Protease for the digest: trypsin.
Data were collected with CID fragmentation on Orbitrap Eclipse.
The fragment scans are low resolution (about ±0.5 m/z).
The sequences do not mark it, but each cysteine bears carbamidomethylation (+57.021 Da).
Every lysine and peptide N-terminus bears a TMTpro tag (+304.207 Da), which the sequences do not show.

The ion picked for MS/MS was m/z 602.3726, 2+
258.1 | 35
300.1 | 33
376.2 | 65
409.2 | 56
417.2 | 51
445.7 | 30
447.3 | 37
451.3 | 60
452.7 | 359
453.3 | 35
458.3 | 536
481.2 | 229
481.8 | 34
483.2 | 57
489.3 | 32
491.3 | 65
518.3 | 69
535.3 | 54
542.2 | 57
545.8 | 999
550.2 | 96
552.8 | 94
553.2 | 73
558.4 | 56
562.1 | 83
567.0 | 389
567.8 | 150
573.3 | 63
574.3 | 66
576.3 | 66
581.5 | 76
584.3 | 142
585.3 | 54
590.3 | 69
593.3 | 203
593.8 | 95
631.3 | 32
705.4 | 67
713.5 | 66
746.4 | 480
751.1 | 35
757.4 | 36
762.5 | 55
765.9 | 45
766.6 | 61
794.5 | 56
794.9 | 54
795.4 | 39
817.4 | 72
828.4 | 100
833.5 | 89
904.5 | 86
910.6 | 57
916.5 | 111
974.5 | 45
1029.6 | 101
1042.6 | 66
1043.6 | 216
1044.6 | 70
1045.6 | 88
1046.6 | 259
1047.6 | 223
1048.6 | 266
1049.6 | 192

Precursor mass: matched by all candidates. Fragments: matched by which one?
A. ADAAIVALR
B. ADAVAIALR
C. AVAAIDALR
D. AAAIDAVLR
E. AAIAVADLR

Answer: D
Matched b and y fragment ions: 9 for A, 7 for B, 4 for C, 12 for D and 8 for E.

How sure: very strong
Peak annotations:
* 376.2 = b(1)
* 447.3 = b(2)
* 458.3 = y(4)
* 518.3 = b(3)
* 573.3 = y(5)
* 593.3 = precursor-18(2+)
* 631.3 = b(4)
* 746.4 = b(5)
* 757.4 = y(7)
* 817.4 = b(6)
* 828.4 = y(8)
* 916.5 = b(7)
* 1029.6 = b(8)